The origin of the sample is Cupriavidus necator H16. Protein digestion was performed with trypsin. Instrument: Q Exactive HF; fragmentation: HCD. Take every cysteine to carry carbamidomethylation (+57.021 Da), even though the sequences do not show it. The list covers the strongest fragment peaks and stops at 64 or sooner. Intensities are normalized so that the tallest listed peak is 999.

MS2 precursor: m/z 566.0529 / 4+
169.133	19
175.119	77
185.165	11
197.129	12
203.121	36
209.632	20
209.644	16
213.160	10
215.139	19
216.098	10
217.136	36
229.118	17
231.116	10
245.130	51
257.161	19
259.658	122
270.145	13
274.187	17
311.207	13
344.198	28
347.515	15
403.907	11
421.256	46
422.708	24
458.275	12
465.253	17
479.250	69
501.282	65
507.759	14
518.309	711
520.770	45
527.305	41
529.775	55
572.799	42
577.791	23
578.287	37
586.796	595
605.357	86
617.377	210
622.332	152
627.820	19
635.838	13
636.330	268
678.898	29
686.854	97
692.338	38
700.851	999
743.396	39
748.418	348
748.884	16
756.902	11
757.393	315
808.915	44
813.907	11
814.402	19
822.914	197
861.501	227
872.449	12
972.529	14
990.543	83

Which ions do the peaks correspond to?
int(VP-CO) at 169.133; y1 at 175.119; int(VP) at 197.129; int(MV-CO) at 203.121; int(LT) at 215.139; int(TN) at 216.098; int(IM-CO) at 217.136; int(VE) at 229.118; int(MV) at 231.116; int(IM) at 245.130; y2-NH3 at 257.161; y4²⁺ at 259.658; y2 at 274.187; int(IMV) at 344.198; y3 at 421.256; b7²⁺ at 422.708; b8²⁺ at 479.250; y4-NH3 at 501.282; y4 at 518.309; b9-H2O²⁺ at 520.770; b4 at 527.305; b9²⁺ at 529.775; b10-H2O²⁺ at 577.791; b10-NH3²⁺ at 578.287; b10²⁺ at 586.796; y5 at 617.377; b11-NH3²⁺ at 627.820; b11²⁺ at 636.330; b12-NH3²⁺ at 692.338; b12²⁺ at 700.851; y6 at 748.418; b13-NH3²⁺ at 748.884; b13²⁺ at 757.393; b14-H2O²⁺ at 813.907; b14-NH3²⁺ at 814.402; b14²⁺ at 822.914; y7 at 861.501; b15²⁺ at 872.449; y8-H2O at 972.529; y8 at 990.543

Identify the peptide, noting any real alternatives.
RVRDEMGLTNVEIMVPFVR (very strong, 99%)

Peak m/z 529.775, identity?
That peak, m/z 529.775, is b9²⁺: the first 9 residues (RVRDEMGLT), charge 2+.

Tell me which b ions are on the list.
b4, b7, b8, b9, b10, b11, b12, b13, b14 and b15.

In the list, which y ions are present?
y1, y2, y3, y4, y5, y6, y7 and y8.